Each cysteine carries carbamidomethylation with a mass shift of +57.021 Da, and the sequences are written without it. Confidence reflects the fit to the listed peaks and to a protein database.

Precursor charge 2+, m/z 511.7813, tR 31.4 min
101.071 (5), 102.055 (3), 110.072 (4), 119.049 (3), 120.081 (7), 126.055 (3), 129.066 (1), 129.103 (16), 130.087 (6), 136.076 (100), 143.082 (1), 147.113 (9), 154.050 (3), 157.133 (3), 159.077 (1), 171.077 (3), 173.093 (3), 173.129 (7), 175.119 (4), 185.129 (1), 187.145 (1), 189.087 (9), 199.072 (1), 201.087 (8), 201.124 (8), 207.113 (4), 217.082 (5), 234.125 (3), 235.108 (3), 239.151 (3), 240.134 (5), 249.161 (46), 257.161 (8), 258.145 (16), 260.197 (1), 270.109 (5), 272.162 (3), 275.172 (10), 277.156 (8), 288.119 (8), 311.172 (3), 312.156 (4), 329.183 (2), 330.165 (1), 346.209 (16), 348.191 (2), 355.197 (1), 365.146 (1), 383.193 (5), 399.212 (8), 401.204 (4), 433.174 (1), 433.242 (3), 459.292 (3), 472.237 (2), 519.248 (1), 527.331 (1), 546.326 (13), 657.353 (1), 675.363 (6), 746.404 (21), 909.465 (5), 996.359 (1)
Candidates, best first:
#1 LYAESLAQK (confidence 99%)
Monoisotopic mass: 1021.5444 Da; Intensity explained: 84%; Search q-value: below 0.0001; Protein match: DNA mismatch repair protein MutL (mutL, A0AA87NNM9); Protein positions: 449-457; Order taken from the database: none
Fragment matches:
- 101.071: immonium Q
- 102.055: immonium E
- 129.103: y1-18
- 130.087: y1-17
- 136.076: immonium Y
- 147.113: y1
- 157.133: LA-28 internal
- 173.093: AE-28 internal
- 173.129: SL-28 internal
- 185.129: LA internal
- 189.087: ES-28 internal
- 199.072: ES-18 internal
- 201.087: AE internal
- 201.124: SL internal
- 207.113: YA-28 internal
- 217.082: ES internal
- 235.108: YA internal
- 249.161: a2
- 257.161: y2-18
- 258.145: y2-17
- 270.109: AES-18 internal
- 272.162: SLA internal
- 275.172: y2
- 277.156: b2
- 288.119: AES internal
- 312.156: ESL-18 internal
- 329.183: y3-17
- 330.165: ESL internal
- 346.209: y3
- 348.191: b3
- 401.204: AESL internal
- 459.292: y4
- 546.326: y5
- 657.353: y6-18
- 675.363: y6
- 746.404: y7
- 909.465: y8

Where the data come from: Sample details: material: cell pellet. Digestion of the proteins employed trypsin. The instrument was Q Exactive.